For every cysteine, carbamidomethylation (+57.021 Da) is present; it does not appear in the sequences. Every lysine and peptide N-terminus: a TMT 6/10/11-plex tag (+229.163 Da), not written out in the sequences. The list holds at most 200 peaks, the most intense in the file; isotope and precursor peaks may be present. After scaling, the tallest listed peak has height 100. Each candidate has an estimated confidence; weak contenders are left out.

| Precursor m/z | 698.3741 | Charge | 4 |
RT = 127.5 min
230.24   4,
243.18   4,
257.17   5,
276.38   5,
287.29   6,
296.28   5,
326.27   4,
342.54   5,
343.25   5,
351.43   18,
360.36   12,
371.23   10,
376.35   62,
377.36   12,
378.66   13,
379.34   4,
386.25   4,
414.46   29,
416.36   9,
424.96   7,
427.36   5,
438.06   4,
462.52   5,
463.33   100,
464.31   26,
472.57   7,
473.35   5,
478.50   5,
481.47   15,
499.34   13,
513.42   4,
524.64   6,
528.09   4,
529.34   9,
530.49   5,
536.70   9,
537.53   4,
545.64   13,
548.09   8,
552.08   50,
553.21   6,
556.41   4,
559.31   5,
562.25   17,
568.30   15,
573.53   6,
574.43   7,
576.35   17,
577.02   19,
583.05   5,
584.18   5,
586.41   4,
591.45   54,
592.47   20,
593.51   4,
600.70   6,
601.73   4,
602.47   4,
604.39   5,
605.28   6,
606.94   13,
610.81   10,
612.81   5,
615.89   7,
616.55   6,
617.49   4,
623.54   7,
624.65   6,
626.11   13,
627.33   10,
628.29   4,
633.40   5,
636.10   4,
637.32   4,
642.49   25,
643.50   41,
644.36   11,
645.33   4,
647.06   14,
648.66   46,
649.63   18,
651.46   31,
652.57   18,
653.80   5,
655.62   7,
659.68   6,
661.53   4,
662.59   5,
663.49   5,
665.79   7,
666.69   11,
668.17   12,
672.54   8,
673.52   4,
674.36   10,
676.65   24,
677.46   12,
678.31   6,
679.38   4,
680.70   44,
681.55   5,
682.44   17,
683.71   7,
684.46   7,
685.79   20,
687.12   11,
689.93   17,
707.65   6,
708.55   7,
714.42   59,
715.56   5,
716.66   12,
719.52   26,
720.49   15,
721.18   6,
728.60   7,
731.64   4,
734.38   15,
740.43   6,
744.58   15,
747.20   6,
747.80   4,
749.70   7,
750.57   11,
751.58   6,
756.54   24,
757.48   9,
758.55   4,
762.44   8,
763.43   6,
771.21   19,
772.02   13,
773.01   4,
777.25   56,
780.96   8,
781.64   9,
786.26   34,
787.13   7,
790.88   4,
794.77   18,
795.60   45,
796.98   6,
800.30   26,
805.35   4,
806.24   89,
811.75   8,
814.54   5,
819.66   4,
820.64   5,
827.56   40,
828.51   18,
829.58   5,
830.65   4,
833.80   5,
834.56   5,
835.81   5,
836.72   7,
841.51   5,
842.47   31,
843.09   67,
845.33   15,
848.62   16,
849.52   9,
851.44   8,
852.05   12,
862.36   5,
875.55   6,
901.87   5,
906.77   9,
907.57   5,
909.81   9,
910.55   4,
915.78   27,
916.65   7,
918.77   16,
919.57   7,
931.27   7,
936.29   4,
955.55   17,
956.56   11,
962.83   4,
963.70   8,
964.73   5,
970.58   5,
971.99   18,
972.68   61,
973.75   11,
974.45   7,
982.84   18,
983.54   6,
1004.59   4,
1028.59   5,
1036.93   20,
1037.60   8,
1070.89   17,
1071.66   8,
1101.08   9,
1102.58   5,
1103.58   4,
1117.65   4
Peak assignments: 376.35 (y1) | 463.33 (y2) | 591.45 (y3) | 719.52 (y4) | 848.62 (y5) | 481.47 (y6++) | 716.66 (y10++) | 918.77 (y13++) | 982.84 (y14++) | 416.36 (b2) | 529.34 (b3) | 643.50 (b4) | 756.54 (b5) | 827.56 (b6) | 955.55 (b7) | 1102.58 (b8) | 680.70 (b10++) | 744.58 (b11++) | 851.44 (b13++) | 915.78 (b14++) | 971.99 (b15++) | 786.26 (b12-H2O++) | 842.47 (b13-H2O++) | 377.36 (y1 isotope) | 464.31 (y2 isotope) | 592.47 (y3 isotope) | 644.36 (b4 isotope) | 720.49 (y4 isotope) | 757.48 (b5 isotope) | 828.51 (b6 isotope) | 849.52 (y5 isotope) | 956.56 (b7 isotope) | 1103.58 (b8 isotope)
Possible sequences:
- DALNLAQM(+15.99)QEQTLQLEQQSK (near certain, 99%)
Modifications: oxidation on M8
Calculated monoisotopic mass: 2789.4635 Da
Explained intensity: 30%
Bonds covered: 16 of 19
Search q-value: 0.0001

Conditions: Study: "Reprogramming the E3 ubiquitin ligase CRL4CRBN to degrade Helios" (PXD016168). The sample material stems from Homo sapiens. Digested with trypsin. Fragmentation was carried out by CID, with Orbitrap Fusion Lumos as the instrument. Fragment m/z values are accurate only to about 0.5.